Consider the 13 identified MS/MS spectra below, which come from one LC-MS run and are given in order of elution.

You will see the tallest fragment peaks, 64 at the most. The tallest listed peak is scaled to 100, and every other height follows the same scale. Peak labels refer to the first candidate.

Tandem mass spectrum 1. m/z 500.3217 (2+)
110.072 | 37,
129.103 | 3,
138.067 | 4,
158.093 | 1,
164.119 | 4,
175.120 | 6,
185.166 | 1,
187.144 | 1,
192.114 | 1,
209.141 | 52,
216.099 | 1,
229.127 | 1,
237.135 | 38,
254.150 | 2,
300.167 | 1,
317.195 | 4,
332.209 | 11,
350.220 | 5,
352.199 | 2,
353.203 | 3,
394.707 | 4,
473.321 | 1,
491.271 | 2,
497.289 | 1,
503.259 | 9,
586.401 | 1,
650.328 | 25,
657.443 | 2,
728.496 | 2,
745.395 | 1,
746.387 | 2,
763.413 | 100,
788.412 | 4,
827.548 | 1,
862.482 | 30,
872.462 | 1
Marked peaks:
473.321  y4
586.401  y5
657.443  y6
827.548  y8
129.103  y1-H2O
254.150  b3-H2O
Best hit: ATVAALGLRK
How sure: 90%
Elemental formula: C44H82N14O12; Monoisotopic mass: 998.6237 Da; Error: +5.2 ppm; Explained intensity: 3%; Observed mass: 998.629 Da
Looks chimeric with: HVLFGEAAR (2+), giving y1 175.120, b2 237.135, y3 317.195, b3 350.220, b4 497.289, y5 503.259, y6 650.328, y7 763.413, y8 862.482

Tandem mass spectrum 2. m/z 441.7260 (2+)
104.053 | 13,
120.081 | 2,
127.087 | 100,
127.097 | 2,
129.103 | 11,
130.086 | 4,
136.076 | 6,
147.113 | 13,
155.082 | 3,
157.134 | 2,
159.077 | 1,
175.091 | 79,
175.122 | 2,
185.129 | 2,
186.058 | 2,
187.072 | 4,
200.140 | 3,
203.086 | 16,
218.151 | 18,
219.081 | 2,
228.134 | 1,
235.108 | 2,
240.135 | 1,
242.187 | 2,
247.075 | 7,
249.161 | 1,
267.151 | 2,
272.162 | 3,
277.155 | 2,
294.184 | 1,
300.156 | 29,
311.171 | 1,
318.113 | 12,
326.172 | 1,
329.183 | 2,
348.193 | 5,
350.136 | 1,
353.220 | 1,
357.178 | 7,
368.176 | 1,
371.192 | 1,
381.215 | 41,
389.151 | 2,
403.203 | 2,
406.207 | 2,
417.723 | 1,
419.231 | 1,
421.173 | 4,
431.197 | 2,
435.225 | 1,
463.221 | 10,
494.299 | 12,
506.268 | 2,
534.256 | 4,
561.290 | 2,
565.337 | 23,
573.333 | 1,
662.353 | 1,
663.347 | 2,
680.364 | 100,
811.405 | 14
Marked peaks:
147.113  y1
218.151  y2
381.215  y3
494.299  y4
565.337  y5
680.364  y6
811.405  y7
406.207  y7²⁺
203.086  b2
318.113  b3
389.151  b4
129.103  y1-H2O
130.086  y1-NH3
200.140  y2-H2O
662.353  y6-H2O
175.091  a2
157.134  int AI-CO
159.077  int DA-CO
185.129  int AI
187.072  int DA
219.081  int MD-CO
235.108  int YA
247.075  int MD
249.161  int IY-CO
277.155  int IY
300.156  int DAI
348.193  int AIY
419.231  int AIYA
431.197  int MDAI
463.221  int DAIY
104.053  imm(M)
136.076  imm(Y)
Best hit: AMDAIYAK
How sure: 99%
Elemental formula: C39H63N9O12S; Monoisotopic mass: 881.4317 Da; Error: +6.5 ppm; Explained intensity: 74%; Observed mass: 881.437 Da

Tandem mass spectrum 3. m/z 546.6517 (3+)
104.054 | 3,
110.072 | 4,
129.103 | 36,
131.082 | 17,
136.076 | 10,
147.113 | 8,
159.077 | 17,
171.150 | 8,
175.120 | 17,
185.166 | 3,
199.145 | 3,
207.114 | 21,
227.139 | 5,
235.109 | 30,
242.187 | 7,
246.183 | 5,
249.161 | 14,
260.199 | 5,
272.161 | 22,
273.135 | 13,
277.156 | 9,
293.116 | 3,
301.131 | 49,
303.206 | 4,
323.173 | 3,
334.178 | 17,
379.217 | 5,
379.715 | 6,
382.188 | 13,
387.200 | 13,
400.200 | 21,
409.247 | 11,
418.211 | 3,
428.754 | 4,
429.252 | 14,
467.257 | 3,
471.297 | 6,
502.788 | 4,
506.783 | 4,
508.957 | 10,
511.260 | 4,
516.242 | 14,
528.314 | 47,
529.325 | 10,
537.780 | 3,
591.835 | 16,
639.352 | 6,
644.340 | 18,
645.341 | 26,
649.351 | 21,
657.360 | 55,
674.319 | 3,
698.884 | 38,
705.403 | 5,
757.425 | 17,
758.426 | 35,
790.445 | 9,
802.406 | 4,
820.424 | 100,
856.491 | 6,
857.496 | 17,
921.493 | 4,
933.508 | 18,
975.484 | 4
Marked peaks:
175.120  y1
506.783  y9²⁺
591.835  y11²⁺
649.351  y12²⁺
698.884  y13²⁺
508.957  y14³⁺
242.187  b2
Best hit: LKVDGIVAPSTRPER
How sure: 90%
Elemental formula: C71H124N22O22; Monoisotopic mass: 1636.9261 Da; Error: +4.4 ppm; Explained intensity: 12%; Observed mass: 1636.933 Da
Looks chimeric with: SFVLKEPDR (2+), giving b2 235.109, b3 334.178, y3 387.200, y4 516.242, y5 644.340, y6 757.425, y7 856.491

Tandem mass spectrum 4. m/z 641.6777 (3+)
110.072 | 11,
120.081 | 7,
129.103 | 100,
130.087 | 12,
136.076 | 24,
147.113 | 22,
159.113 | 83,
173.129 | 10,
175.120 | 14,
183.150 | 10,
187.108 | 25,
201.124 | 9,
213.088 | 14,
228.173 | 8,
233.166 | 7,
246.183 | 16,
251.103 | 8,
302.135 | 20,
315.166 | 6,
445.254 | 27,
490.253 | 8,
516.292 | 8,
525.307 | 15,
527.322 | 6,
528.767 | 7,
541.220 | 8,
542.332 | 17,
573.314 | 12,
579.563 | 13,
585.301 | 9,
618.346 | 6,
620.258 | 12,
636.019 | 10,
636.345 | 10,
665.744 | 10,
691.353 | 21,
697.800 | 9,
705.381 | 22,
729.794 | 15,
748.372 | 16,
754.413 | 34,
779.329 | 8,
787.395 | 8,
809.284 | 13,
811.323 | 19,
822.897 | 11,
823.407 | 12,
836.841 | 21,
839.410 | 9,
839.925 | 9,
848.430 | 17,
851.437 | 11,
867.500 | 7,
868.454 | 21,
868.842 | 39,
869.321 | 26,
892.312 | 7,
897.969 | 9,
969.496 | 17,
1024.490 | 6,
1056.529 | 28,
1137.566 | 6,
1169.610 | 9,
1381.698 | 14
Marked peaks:
147.113  y1
246.183  y2
490.253  y4
618.346  y5
705.381  y6
868.454  y7
969.496  y8
1056.529  y9
528.767  y9²⁺
1169.610  y10
1381.698  y12
691.353  y12²⁺
748.372  y13²⁺
848.430  y15²⁺
897.969  y16²⁺
228.173  b2
542.332  b5
754.413  b7
867.500  b8
129.103  y1-H2O
130.087  y1-NH3
839.925  y15-NH3²⁺
525.307  b5-NH3
315.166  int SIN
136.076  imm(Y)
Best hit: KVSINPDLSTYSKDEVK
How sure: 99%
Elemental formula: C84H139N21O30; Monoisotopic mass: 1921.9997 Da; Error: +6.0 ppm; Explained intensity: 45%; Observed mass: 1922.011 Da

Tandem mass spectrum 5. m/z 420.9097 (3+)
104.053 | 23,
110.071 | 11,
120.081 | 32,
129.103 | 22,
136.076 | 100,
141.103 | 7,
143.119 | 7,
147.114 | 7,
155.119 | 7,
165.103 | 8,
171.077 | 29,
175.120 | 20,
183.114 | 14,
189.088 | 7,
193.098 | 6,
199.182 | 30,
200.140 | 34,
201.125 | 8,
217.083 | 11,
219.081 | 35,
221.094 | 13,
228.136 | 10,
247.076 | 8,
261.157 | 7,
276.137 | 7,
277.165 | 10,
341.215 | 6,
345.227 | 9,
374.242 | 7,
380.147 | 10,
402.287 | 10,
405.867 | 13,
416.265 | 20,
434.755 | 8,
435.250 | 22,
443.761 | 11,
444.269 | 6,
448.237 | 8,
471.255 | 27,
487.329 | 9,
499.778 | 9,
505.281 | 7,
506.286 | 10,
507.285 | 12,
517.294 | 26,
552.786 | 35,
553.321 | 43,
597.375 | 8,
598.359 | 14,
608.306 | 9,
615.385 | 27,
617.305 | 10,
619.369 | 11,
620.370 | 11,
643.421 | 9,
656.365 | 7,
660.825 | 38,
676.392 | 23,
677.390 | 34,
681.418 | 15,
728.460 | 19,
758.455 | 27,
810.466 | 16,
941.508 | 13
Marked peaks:
175.120  y1
402.287  y3
643.421  y5
758.455  y6
443.761  y7²⁺
517.294  y8²⁺
228.136  b2
434.755  y7-H2O²⁺
435.250  y7-NH3²⁺
200.140  a2
120.081  imm(F)
Best hit: NIFQDQIVKR
How sure: 99%
Elemental formula: C56H93N17O16; Monoisotopic mass: 1259.6986 Da; Error: +6.9 ppm; Explained intensity: 20%; Observed mass: 1259.707 Da
Looks chimeric with: LDMSEYMEKHAVAR (4+), giving y3 345.227, y4 416.265, y5 553.321, y6 681.418, y7 810.466, y8 941.508

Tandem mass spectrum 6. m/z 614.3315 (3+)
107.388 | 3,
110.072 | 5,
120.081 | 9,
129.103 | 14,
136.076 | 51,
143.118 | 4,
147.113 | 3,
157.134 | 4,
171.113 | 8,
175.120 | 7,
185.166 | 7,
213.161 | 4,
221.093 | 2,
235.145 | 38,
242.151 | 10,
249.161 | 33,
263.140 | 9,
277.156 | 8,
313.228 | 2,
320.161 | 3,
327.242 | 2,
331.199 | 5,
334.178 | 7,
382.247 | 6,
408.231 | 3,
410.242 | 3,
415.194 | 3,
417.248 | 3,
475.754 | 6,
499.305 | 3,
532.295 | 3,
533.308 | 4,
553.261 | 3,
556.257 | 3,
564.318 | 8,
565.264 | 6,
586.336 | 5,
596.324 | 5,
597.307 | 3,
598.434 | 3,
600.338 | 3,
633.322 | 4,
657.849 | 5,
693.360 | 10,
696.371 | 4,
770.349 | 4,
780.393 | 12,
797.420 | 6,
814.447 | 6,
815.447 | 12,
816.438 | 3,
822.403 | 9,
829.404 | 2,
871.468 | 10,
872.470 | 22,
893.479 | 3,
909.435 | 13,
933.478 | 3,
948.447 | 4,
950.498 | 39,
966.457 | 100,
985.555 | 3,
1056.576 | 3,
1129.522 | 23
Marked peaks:
147.113  y1
331.199  y3
600.338  y6
829.404  y8
871.468  y16²⁺
213.161  b2
564.318  b10²⁺
129.103  y1-H2O
696.371  y7-H2O
185.166  a2
Best hit: VLIVKMNVDDNPATPSK
How sure: 90%
Elemental formula: C80H137N21O26S; Monoisotopic mass: 1839.9764 Da; Error: -2.0 ppm; Explained intensity: 10%; Observed mass: 1839.973 Da
Looks chimeric with: VYGSEEFIER (2+), giving y1 175.120, b2 263.140, b3 320.161, y3 417.248, y5 693.360, y6 822.403, y7 909.435, y8 966.457, y9 1129.522

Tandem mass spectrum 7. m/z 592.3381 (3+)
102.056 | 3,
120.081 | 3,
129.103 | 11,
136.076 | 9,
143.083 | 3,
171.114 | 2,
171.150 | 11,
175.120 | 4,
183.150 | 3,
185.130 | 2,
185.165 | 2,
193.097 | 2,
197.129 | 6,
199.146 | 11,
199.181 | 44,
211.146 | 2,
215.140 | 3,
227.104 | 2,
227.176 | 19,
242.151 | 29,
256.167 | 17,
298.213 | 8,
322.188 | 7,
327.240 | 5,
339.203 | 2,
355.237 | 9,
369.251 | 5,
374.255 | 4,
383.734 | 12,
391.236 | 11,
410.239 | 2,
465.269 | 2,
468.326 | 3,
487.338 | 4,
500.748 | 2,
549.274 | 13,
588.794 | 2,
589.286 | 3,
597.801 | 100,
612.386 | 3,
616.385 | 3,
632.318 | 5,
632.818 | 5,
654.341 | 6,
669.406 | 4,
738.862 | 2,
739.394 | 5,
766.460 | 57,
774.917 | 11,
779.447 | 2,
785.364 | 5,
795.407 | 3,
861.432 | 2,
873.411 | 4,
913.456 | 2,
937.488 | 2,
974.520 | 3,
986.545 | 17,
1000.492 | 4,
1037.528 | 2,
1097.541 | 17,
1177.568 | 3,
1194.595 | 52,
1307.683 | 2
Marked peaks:
175.120  y1
322.188  y2
785.364  y6
913.456  y7
1000.492  y8
500.748  y8²⁺
1097.541  y9
549.274  y9²⁺
1194.595  y10
597.801  y10²⁺
1307.683  y11
654.341  y11²⁺
739.394  y13²⁺
774.917  y14²⁺
227.176  b2
298.213  b3
369.251  b4
1177.568  y10-NH3
588.794  y10-H2O²⁺
589.286  y10-NH3²⁺
199.181  a2
143.083  int AA
171.114  int AV
183.150  int IP-CO
185.130  int IA
211.146  int IP
242.151  int AAV
355.237  int IAAV
410.239  int PPSK
102.056  imm(E)
120.081  imm(F)
136.076  imm(Y)
Best hit: IIAAVIPPSKGNYEFR
How sure: 99%
Elemental formula: C83H131N21O22; Monoisotopic mass: 1773.9778 Da; Error: +8.3 ppm; Explained intensity: 63%; Observed mass: 1773.992 Da
Looks chimeric with: VVGYPGPLAVGR (2+), giving b2 199.146, b3 256.167, y6 612.386, y7 669.406, y8 766.460, y10 986.545

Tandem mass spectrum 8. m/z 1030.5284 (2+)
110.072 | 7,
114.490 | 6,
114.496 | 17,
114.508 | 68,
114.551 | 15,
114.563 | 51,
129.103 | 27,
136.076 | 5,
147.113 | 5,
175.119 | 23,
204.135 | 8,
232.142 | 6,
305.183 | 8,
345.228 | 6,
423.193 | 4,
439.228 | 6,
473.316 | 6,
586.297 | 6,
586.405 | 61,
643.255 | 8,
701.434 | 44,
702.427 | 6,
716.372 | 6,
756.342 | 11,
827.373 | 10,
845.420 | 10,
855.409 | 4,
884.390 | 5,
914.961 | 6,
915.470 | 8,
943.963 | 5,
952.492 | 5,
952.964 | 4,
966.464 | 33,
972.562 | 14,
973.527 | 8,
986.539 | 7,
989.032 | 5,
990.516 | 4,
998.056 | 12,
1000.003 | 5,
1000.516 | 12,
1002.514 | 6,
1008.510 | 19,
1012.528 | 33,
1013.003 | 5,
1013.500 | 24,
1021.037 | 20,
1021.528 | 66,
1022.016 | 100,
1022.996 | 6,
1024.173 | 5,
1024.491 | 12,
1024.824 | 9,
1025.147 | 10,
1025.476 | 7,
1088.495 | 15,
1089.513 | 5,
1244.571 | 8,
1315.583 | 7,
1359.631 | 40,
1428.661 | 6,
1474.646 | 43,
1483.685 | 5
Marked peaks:
175.119  y1
232.142  y2
345.228  y3
473.316  y4
586.405  y5
701.434  y6
972.562  y9
716.372  b6
845.420  b7
1088.495  b9
1244.571  b11
1359.631  b12
1474.646  b13
914.961  b16²⁺
1021.528  precursor-H2O²⁺
1022.016  precursor-NH3²⁺
136.076  imm(Y)
915.470  b16²⁺ iso1
Best hit: (-17.03)-QYATIRENEGVDDIKLGR
How sure: 99%
Elemental formula: C88H142N26O31; Monoisotopic mass: 2059.0334 Da; Error: +4.3 ppm; Explained intensity: 46%; Observed mass: 2059.042 Da

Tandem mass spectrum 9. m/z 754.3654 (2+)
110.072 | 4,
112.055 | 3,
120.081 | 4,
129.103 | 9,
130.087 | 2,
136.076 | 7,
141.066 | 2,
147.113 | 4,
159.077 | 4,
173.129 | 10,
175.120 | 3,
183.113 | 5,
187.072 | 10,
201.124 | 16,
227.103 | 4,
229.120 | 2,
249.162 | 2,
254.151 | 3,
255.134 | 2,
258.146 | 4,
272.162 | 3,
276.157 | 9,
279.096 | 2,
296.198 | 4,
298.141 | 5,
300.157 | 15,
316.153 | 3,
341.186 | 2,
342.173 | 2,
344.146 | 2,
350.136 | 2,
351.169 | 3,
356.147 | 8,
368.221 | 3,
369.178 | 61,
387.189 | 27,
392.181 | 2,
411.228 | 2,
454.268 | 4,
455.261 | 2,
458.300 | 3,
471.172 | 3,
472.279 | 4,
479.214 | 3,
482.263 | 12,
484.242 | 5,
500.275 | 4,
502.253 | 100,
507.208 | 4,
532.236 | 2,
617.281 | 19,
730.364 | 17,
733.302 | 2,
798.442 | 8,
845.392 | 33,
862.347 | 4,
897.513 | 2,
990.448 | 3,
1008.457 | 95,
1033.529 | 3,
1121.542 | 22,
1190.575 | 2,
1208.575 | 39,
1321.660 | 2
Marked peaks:
147.113  y1
276.157  y2
502.253  y4
617.281  y5
730.364  y6
845.392  y7
1008.457  y8
1121.542  y9
1208.575  y10
1321.660  y11
187.072  b2
300.157  b3
387.189  b4
500.275  b5
129.103  y1-H2O
130.087  y1-NH3
258.146  y2-H2O
484.242  y4-H2O
990.448  y8-H2O
369.178  b4-H2O
482.263  b5-H2O
159.077  a2
272.162  a3
472.279  a5
173.129  int IS-CO
183.113  int IS-H2O
201.124  int IS
227.103  int PE
229.120  int DI
279.096  int YD
298.141  int DIS-H2O
316.153  int DIS
344.146  int DID
356.147  int PEE
392.181  int IYD
471.172  int DPEE
479.214  int SIYD
507.208  int YDID
136.076  imm(Y)
Best hit: ADISIYDIDPEEK
How sure: 99%
Elemental formula: C66H102N14O26; Monoisotopic mass: 1506.7090 Da; Error: +4.8 ppm; Explained intensity: 89%; Observed mass: 1506.716 Da

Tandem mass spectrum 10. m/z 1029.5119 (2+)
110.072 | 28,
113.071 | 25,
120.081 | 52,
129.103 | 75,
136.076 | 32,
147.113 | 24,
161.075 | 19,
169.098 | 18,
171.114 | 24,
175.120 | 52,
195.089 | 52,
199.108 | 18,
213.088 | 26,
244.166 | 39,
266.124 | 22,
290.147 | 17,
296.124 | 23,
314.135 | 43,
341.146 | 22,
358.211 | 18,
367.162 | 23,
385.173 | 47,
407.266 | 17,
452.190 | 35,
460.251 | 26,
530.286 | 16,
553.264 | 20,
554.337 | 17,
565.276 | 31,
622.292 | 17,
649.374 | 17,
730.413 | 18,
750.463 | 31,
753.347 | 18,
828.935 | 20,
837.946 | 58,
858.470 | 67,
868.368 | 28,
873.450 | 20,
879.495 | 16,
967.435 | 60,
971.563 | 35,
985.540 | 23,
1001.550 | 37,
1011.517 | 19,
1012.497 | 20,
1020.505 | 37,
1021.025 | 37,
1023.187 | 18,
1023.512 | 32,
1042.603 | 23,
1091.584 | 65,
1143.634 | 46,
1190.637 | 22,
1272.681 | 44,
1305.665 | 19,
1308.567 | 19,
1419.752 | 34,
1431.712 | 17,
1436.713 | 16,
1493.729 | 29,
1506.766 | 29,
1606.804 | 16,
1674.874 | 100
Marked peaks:
147.113  y1
407.266  y3
554.337  y4
750.463  y6
879.495  y7
1091.584  y9
1190.637  y10
1305.665  y11
1436.713  y12
1493.729  y13
1606.804  y14
195.089  b2
266.124  b3
452.190  b5
565.276  b6
622.292  b7
753.347  b8
868.368  b9
967.435  b10
1308.567  b13
129.103  y1-H2O
1020.505  precursor-H2O²⁺
110.072  imm(H)
120.081  imm(F)
Best hit: GHAGELGMDVPDEPVFFLK
How sure: 99%
Elemental formula: C94H140N22O28S; Monoisotopic mass: 2056.9928 Da; Error: +8.0 ppm; Explained intensity: 38%; Observed mass: 2057.009 Da

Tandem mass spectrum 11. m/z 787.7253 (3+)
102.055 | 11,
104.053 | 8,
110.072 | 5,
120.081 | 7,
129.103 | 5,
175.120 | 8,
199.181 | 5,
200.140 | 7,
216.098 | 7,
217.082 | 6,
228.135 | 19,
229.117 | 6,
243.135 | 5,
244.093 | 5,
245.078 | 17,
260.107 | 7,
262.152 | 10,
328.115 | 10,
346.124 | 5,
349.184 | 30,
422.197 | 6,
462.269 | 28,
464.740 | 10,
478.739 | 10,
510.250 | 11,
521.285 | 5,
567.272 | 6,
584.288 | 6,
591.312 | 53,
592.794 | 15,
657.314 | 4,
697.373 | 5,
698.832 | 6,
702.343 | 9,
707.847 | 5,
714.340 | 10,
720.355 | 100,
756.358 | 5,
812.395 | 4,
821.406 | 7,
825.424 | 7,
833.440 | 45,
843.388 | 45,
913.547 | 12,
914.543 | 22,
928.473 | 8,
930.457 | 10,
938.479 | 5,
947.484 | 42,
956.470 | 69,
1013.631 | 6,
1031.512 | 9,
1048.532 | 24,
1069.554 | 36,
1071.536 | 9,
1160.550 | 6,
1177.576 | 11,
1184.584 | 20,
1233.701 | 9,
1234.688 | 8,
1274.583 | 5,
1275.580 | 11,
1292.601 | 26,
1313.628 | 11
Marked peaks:
175.120  y1
262.152  y2
349.184  y3
462.269  y4
591.312  y5
720.355  y6
833.440  y7
947.484  y8
1048.532  y9
1177.576  y10
1292.601  y11
260.107  b2
510.250  b4
567.272  b5
714.340  b6
843.388  b7
422.197  b7²⁺
956.470  b8
478.739  b8²⁺
1069.554  b9
1184.584  b10
592.794  b10²⁺
1313.628  b11
657.314  b11²⁺
707.847  b12²⁺
821.406  b14²⁺
702.343  y6-H2O
930.457  y8-NH3
1031.512  y9-NH3
1160.550  y10-NH3
1274.583  y11-H2O
1275.580  y11-NH3
698.832  b12-H2O²⁺
812.395  b14-H2O²⁺
928.473  a8
200.140  int NL-CO
216.098  int TN
217.082  int DE-CO
228.135  int NL
243.135  int EL
245.078  int DE
328.115  int DET-H2O
346.124  int DET
102.055  imm(E)
104.053  imm(M)
110.072  imm(H)
120.081  imm(F)
Best hit: MQLHGFELIDETNLEELSSR
How sure: 99%
Elemental formula: C101H161N27O36S; Monoisotopic mass: 2360.1318 Da; Error: +9.4 ppm; Explained intensity: 86%; Observed mass: 2360.154 Da

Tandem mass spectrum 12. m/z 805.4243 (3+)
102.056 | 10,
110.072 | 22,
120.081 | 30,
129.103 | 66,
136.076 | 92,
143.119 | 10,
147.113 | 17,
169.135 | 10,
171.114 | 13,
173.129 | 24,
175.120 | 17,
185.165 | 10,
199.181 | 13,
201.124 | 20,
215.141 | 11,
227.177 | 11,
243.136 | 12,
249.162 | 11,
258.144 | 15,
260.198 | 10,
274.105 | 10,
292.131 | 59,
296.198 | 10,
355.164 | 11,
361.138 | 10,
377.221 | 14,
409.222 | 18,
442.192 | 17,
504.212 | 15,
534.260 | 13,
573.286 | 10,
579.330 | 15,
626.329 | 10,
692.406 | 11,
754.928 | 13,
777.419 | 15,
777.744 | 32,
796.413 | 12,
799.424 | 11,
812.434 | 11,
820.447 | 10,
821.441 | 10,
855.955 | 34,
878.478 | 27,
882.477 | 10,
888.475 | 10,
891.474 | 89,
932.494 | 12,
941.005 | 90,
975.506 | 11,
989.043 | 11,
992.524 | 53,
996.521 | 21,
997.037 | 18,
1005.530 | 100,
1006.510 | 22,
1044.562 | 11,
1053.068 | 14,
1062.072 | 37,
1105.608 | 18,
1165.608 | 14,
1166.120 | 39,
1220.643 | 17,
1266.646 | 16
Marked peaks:
147.113  y1
260.198  y2
754.928  y12²⁺
812.434  y13²⁺
855.955  y14²⁺
891.474  y15²⁺
941.005  y16²⁺
1005.530  y17²⁺
1062.072  y18²⁺
292.131  b3
534.260  b5
129.103  y1-H2O
882.477  y15-H2O²⁺
932.494  y16-NH3²⁺
996.521  y17-H2O²⁺
1053.068  y18-H2O²⁺
799.424  precursor-H2O³⁺
143.119  int VA-CO
171.114  int VA
173.129  int VT-CO
201.124  int VT
215.141  int LE-CO
243.136  int LE
274.105  int ASD
102.056  imm(E)
136.076  imm(Y)
Best hit: AGYLEVASDVTELYRKETELK
How sure: 90%
Elemental formula: C107H172N26O37; Monoisotopic mass: 2413.2377 Da; Error: +5.5 ppm; Explained intensity: 56%; Observed mass: 2413.251 Da

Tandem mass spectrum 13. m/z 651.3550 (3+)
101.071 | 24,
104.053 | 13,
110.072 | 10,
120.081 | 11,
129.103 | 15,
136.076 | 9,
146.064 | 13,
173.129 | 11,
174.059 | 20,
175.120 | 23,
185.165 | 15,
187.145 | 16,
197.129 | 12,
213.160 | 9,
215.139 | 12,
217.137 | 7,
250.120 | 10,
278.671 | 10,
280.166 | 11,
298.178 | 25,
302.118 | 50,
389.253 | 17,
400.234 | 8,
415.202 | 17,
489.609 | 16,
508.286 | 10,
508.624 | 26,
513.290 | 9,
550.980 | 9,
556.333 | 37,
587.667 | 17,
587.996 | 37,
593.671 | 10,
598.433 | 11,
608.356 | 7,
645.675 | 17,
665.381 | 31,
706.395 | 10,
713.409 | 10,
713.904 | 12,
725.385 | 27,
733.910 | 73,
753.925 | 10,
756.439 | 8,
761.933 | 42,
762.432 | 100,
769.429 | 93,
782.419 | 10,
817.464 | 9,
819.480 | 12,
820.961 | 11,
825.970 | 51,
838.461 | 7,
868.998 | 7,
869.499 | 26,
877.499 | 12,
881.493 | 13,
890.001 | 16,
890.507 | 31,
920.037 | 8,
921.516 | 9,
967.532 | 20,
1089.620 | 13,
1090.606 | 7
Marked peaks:
175.120  y1
389.253  y3
608.356  y10²⁺
665.381  y11²⁺
733.910  y12²⁺
769.429  y13²⁺
513.290  y13³⁺
825.970  y14²⁺
550.980  y14³⁺
890.001  y15²⁺
593.671  y15³⁺
174.059  b1
302.118  b2
415.202  b3
756.439  y6-NH3
817.464  y14-NH3²⁺
881.493  y15-NH3²⁺
146.064  a1
645.675  precursor-NH3³⁺
187.145  int TL-CO
197.129  int TL-H2O
215.139  int TL
101.071  imm(Q)
104.053  imm(M)
110.072  imm(H)
890.507  y15²⁺ iso1
Best hit: (+42.01)-MQLAHNLLSERLDTLR
How sure: 99%
Elemental formula: C83H142N26O26S; Monoisotopic mass: 1951.0309 Da; Error: +6.3 ppm; Explained intensity: 48%; Observed mass: 1951.043 Da

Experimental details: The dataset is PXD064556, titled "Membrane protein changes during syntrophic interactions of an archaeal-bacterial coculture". Species in the dataset: Nitratidesulfovibrio vulgaris str. Hildenborough and Methanococcus maripaludis S2. Sample conditions: material: whole cells; medium: CCMA medium, anaerobic, 37 °C; time: stationary phase. The peptides come from proteins digested with trypsin. Instrument: Orbitrap Exploris 480, HCD.